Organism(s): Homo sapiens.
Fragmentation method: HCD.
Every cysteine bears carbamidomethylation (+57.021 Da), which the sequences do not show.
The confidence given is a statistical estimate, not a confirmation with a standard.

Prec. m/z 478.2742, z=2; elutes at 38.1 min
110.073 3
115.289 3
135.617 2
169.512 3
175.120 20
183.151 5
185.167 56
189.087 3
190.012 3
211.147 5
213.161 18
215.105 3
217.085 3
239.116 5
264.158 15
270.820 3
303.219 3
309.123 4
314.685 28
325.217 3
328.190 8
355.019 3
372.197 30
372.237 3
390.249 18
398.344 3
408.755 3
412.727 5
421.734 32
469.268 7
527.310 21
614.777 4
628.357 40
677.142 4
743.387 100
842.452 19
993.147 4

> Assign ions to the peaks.
175.120: y1
303.219: y2
390.249: y3
527.310: y4
264.158: y4(2+)
628.357: y5
314.685: y5(2+)
743.387: y6
372.197: y6(2+)
842.452: y7
421.734: y7(2+)
213.161: b2
328.190: b3
372.237: y3-18
412.727: y7-18(2+)
185.167: a2
469.268: prec-18(2+)
189.087: int(DT-28)
215.105: int(VD)
217.085: int(DT)
239.116: int(TH)
110.073: imm H

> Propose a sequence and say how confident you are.
LVDTHSKR [99%]

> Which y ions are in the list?
y1, y2, y3, y4, y5, y6 and y7.

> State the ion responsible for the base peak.
mz=743.387; ion=y6; description=the last 6 residues (DTHSKR), charge 1+